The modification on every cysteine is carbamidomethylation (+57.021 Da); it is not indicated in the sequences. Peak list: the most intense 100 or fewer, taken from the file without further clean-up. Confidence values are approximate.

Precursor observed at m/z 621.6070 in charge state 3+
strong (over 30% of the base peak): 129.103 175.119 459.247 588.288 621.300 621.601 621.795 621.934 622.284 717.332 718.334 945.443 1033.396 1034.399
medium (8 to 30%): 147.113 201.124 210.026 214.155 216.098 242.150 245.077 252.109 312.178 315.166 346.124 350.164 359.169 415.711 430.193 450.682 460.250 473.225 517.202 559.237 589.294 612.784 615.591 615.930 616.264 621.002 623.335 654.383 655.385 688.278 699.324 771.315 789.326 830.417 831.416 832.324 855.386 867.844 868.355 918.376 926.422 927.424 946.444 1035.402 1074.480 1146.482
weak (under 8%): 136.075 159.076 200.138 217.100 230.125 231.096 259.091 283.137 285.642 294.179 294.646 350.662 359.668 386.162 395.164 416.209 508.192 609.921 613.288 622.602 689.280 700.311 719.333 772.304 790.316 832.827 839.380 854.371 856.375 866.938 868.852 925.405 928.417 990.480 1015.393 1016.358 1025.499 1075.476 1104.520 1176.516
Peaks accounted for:
175.119  y1+
312.178  y2+
459.247  y3+
230.125  y3++
588.288  y4+
294.646  y4++
717.332  y5+
359.169  y5++
830.417  y6+
415.711  y6++
945.443  y7+
473.225  y7++
1074.480  y8+
200.138  b2+
315.166  b3+
430.193  b4+
559.237  b5+
688.278  b6+
789.326  b7+
395.164  b7++
918.376  b8+
1033.396  b9+
517.202  b9++
1146.482  b10+
285.642  y4-H2O++
699.324  y5-H2O+
700.311  y5-NH3+
350.164  y5-H2O++
771.315  b7-H2O+
772.304  b7-NH3+
386.162  b7-H2O++
450.682  b8-H2O++
1015.393  b9-H2O+
1016.358  b9-NH3+
508.192  b9-H2O++
615.930  parent-NH3+++
231.096  internal ET
245.077  internal DE
259.091  internal EE
346.124  internal TED
350.662  y5-H2O++ M+1
359.668  y5++ M+1
416.209  y6++ M+1
460.250  y3+ M+1
589.294  y4+ M+1
616.264  parent-NH3+++ M+1
689.280  b6+ M+1
718.334  y5+ M+1
719.333  y5+ M+2
831.416  y6+ M+1
946.444  y7+ M+1
1034.399  b9+ M+1
1035.402  b9+ M+2
1075.476  y8+ M+1
Sequences that fit: {"KADDEETEDIEEFHR": "50%", "KADDEETEDLEEFHR": "50%"}

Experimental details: Species in the dataset: Caenorhabditis briggsae and Pristionchus pacificus. Cleavage enzyme: trypsin. Fragmentation by HCD; spectra measured on Q Exactive Plus.